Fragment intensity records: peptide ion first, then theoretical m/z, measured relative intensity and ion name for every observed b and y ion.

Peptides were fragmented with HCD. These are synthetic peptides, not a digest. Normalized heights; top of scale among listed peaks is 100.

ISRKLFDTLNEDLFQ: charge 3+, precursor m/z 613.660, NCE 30
<pre>
147.076, 26 = y1
201.123, 2 = b2
294.145, 11 = y2
357.224, 2 = b3
373.240, 1 = b6++
407.229, 1 = y3
430.753, 1 = b7++
481.277, 2 = b8++
485.319, 1 = b4
537.819, 4 = b9++
594.840, 8 = b10++
598.404, 2 = b5
659.362, 9 = b11++
716.875, 100 = b12++
745.472, 4 = b6
773.417, 34 = b13++
846.951, 8 = b14++
860.499, 4 = b7
961.547, 2 = b8
1074.631, 3 = b9
1188.674, 1 = b10
1317.716, 1 = b11
1432.743, 3 = b12
1545.827, 1 = b13
</pre>

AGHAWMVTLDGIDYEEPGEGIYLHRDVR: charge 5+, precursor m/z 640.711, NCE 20
<pre>
274.187, 12 = y2
327.644, 1 = b6++
337.162, 1 = b4
377.179, 4 = b7++
427.703, 7 = b8++
471.253, 64 = y12+++
479.764, 2 = y7++
484.245, 2 = b9++
514.267, 3 = y13+++
523.241, 3 = b5
541.758, 7 = b10++
564.817, 8 = y9++
570.269, 7 = b11++
611.636, 4 = y15+++
626.811, 4 = b12++
629.339, 7 = y10++
649.978, 7 = y16+++
654.282, 14 = b6
657.849, 9 = y11++
684.324, 9 = b13++
687.673, 5 = y17+++
706.376, 100 = y12++
745.022, 13 = y19+++
753.350, 19 = b7
765.856, 2 = b14++
770.897, 21 = y13++
782.717, 9 = y20+++
816.399, 12 = y21+++
830.377, 7 = b15++
835.418, 16 = y14++
854.398, 12 = b8
894.898, 2 = b16++
916.950, 8 = y15++
967.482, 2 = b9
974.463, 20 = y16++
1082.509, 1 = b10
1117.030, 3 = y19++
1139.530, 6 = b11
</pre>

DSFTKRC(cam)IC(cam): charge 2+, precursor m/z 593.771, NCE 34
<pre>
179.048, 100 = y1
203.066, 29 = b2
292.133, 9 = y2
350.135, 7 = b3
368.193, 3 = b6++
368.683, 11 = y5++
419.207, 38 = y6++
448.208, 16 = b7++
451.182, 7 = b4
452.163, 3 = y3
492.741, 51 = y7++
504.750, 16 = b8++
536.257, 62 = y8++
579.277, 1 = b5
608.264, 41 = y4
735.378, 6 = b6
736.359, 43 = y5
837.407, 68 = y6
895.409, 6 = b7
984.475, 17 = y7
1008.493, 7 = b8
1071.507, 1 = y8
</pre>

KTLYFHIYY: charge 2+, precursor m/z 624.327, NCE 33
<pre>
182.081, 23 = y1
230.150, 9 = b2
343.234, 4 = b3
345.145, 78 = y2
395.716, 100 = b6++
452.258, 22 = b7++
458.229, 2 = y3
506.297, 5 = b4
533.790, 9 = b8++
595.287, 23 = y4
653.366, 37 = b5
742.356, 10 = y5
790.425, 99 = b6
903.509, 38 = b7
905.419, 7 = y6
1018.503, 11 = y7
1066.572, 2 = b8
1119.551, 12 = y8
</pre>

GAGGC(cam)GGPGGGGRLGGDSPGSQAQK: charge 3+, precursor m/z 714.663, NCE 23
<pre>
129.066, 3 = b2
147.113, 5 = y1
186.087, 2 = b3
243.109, 11 = b4
275.171, 2 = y2
358.190, 3 = y7++
403.139, 25 = b5
460.161, 10 = b6
474.267, 2 = y4
499.715, 3 = b13++
517.182, 17 = b7
556.257, 7 = b14++
584.767, 7 = b15++
613.278, 4 = b16++
670.792, 17 = b17++
679.345, 5 = y14++
707.855, 15 = y15++
728.278, 3 = b10
736.366, 16 = y16++
764.877, 6 = y17++
802.405, 9 = y8
813.403, 100 = y18++
841.914, 38 = y19++
870.425, 95 = y20++
898.890, 2 = b22++
950.440, 25 = y21++
978.951, 6 = y22++
998.422, 3 = b13
998.438, 3 = b24++
1007.461, 13 = y23++
1031.475, 6 = y11
</pre>

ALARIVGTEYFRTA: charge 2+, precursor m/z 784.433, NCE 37
<pre>
185.128, 100 = b2
191.103, 19 = y2
256.166, 24 = b3
412.267, 51 = b4
494.272, 22 = y4
656.854, 19 = y11++
657.336, 44 = y5
689.385, 47 = b12++
748.915, 74 = y13++
911.531, 82 = b9
944.447, 50 = y8
1043.516, 87 = y9
1074.594, 30 = b10
1156.600, 37 = y10
1221.663, 19 = b11
</pre>

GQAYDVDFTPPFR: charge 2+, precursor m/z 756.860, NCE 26
<pre>
175.119, 4 = y1
186.087, 52 = b2
257.124, 49 = b3
322.187, 1 = y2
419.240, 7 = y3
420.188, 7 = b4
489.756, 1 = y8++
516.293, 100 = y4
535.215, 7 = b5
547.269, 1 = y9++
617.341, 25 = y5
628.801, 1 = y10++
634.283, 9 = b6
664.320, 2 = y11++
728.349, 1 = y12++
749.310, 3 = b7
764.409, 21 = y6
879.436, 50 = y7
896.378, 3 = b8
978.504, 23 = y8
997.426, 8 = b9
1093.531, 39 = y9
1256.595, 27 = y10
1327.632, 24 = y11
1338.600, 1 = b12
</pre>

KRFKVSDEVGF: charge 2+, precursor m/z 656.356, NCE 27
<pre>
166.086, 14 = y1
223.108, 11 = y2
285.203, 3 = b2
322.176, 4 = y3
431.251, 7 = b7++
451.219, 3 = y4
495.772, 31 = b8++
545.306, 100 = b9++
573.817, 40 = b10++
659.435, 10 = b5
752.346, 3 = y7
861.494, 11 = b7
990.537, 16 = b8
1027.510, 4 = y9
1089.605, 7 = b9
</pre>